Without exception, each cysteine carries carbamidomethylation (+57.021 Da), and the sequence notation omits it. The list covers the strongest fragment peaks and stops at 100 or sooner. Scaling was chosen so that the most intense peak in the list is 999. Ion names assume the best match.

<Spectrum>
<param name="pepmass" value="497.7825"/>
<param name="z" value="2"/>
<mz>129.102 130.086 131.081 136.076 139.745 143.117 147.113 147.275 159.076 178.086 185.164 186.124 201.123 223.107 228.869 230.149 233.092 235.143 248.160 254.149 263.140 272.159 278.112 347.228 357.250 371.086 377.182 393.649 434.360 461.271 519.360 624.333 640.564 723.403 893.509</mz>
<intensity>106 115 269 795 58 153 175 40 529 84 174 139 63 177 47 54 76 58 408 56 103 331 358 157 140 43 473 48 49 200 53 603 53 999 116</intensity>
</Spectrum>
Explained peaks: 129.102 = y(1)-H2O, 130.086 = y(1)-NH3, 131.081 = a(2), 136.076 = immonium Y, 147.113 = y(1), 159.076 = b(2), 201.123 = int(VT), 230.149 = y(2)-H2O, 235.143 = int(VY-CO), 248.160 = y(2), 254.149 = b(3)-H2O, 263.140 = int(VY), 272.159 = b(3), 278.112 = int(YN), 347.228 = y(3), 377.182 = int(VYN), 461.271 = y(4), 624.333 = y(5), 723.403 = y(6), 893.509 = y(8)
Top candidate: TGIVYNVTK
Confidence in the match: 99%
PTMs: none | Formula: C45H75N11O14 | Explained intensity: 82% | Bond coverage: 8 of 8 | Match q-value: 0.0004 | Source protein: Ribosomal 60S subunit protein L21A (DASC09_054560, A0AAV5QUA8) | Protein positions: 61-69 | Residues whose order the peaks leave open: none

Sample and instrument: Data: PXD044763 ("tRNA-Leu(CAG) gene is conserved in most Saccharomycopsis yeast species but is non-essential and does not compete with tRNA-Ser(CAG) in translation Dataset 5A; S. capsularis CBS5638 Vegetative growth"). Organism of origin: Saccharomycopsis capsularis. The sample: strain: CBS5638; material: cells; time: 3 days (vegetative growth); medium: YPD agar. The digest was prepared with trypsin. Mass spectrometer: Q Exactive. Fragment m/z values are singly charged equivalents where a charge could be assigned, and as recorded otherwise.